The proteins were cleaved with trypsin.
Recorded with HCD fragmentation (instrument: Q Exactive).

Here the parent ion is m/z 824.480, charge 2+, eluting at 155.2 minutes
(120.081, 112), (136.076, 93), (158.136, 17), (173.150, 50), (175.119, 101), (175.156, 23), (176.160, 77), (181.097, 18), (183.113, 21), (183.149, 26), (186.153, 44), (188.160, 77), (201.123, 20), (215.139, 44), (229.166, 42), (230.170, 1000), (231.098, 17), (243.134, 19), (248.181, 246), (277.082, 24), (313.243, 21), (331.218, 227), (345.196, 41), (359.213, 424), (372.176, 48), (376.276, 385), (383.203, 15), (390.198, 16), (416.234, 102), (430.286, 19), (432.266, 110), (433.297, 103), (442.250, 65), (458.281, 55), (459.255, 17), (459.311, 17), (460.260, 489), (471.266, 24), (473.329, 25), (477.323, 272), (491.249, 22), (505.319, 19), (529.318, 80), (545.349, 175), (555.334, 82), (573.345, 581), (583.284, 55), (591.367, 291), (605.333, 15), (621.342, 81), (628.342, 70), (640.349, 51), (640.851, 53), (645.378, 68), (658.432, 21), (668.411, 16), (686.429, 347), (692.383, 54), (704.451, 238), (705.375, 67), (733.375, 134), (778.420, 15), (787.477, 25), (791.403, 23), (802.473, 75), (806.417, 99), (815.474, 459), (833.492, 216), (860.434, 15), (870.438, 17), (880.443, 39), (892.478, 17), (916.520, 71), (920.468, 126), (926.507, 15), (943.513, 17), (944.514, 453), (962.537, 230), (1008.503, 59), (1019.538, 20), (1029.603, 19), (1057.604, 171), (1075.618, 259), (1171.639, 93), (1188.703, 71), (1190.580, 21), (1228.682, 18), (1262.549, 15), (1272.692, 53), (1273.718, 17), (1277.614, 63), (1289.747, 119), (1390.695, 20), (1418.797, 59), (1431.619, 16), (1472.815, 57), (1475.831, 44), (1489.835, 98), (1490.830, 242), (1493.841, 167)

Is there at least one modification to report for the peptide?
Yes, the peptide bears a TMT 6/10/11-plex tag on the N-terminus and a TMT 6/10/11-plex tag on K10.

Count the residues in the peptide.
Residues: 10.

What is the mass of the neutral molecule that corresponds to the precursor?
The neutral mass is 1646.945 Da, from (m/z − 1.00728) × 2.

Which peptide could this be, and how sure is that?
(+229.16)-ETIIEELNTK(+229.16) (0.99)

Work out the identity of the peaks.
230.170 is cleaved tag, 573.345 is b3+, 460.260 is b2+, 815.474 is b5+, 944.514 is b6+, 359.213 is b1+, 376.276 is y1+, 686.429 is b4+, 591.367 is y3+, 477.323 is y2+, 1075.618 is y7+, 704.451 is y4+, 962.537 is y6+, 331.218 is a1+, 833.492 is y5+, 545.349 is a3+, 1057.604 is b7+, 1289.747 is y9+, 432.266 is a2+, 1171.639 is b8+, 555.334 is b3-H2O+, 916.520 is a6+, 1188.703 is y8+, 645.378 is y9++, 442.250 is b2-H2O+, 1272.692 is b9+, 372.176 is int IEE, 215.139 is int TI, 787.477 is a5+, 658.432 is a4+, 243.134 is int IE, 1029.603 is a7+, 459.311 is y2-H2O+, 668.411 is b4-H2O+, 926.507 is b6-H2O+

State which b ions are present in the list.
b1, b2, b3, b4, b5, b6, b7, b8 and b9.

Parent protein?
A-kinase anchor protein 9 (AKAP9, Q99996), residues 328 to 337.